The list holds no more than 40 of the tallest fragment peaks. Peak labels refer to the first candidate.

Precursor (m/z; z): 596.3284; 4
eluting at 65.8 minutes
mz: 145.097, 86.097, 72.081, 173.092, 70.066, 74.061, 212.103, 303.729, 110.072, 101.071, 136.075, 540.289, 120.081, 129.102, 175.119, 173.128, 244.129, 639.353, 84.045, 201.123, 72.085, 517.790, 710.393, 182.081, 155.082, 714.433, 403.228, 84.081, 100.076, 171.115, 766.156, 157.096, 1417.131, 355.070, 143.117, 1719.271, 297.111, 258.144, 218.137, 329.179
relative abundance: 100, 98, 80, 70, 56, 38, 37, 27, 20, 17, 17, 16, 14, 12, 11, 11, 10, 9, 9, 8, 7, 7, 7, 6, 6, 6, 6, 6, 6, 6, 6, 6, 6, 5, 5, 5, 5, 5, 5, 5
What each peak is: 175.119 y1 | 403.228 y3 | 540.289 y4 | 639.353 y5 | 710.393 y6 | 517.790 y9++ | 173.092 b2 | 244.129 b3 | 155.082 b2-H2O | 74.061 a1 | 145.097 a2 | 129.102 internal-GV-CO | 157.096 internal-GV | 212.103 internal-PN | 258.144 internal-TGV | 329.179 internal-ATGV | 70.066 Imm-P | 72.081 Imm-V | 86.097 Imm-L/I | 110.072 Imm-H
Ranked matches: {"TAATGVVLAHVDGGVPNLAVHLDR": "90%"}
Calculated monoisotopic mass: 2381.2815 Da | Error: +1.2 ppm | Intensity explained: 77% | Cleavages seen: 8 of 23 | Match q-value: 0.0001 | Protein match: Glucose-6-phosphate isomerase (pgi, A0ABM9N0D9) | Residues: 362-385

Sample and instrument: The sample under study is from Fructobacillus tropaeoli. Conditions of this sample: strain: CRL 2034; material: cell-free extract; medium: MRSf; time: 24 h growth; extract: size-exclusion chromatography selenium peak fraction, trypsin digest. Digestion was done with trypsin. Mass spectrometer: Q Exactive HF. Fragmentation method: HCD.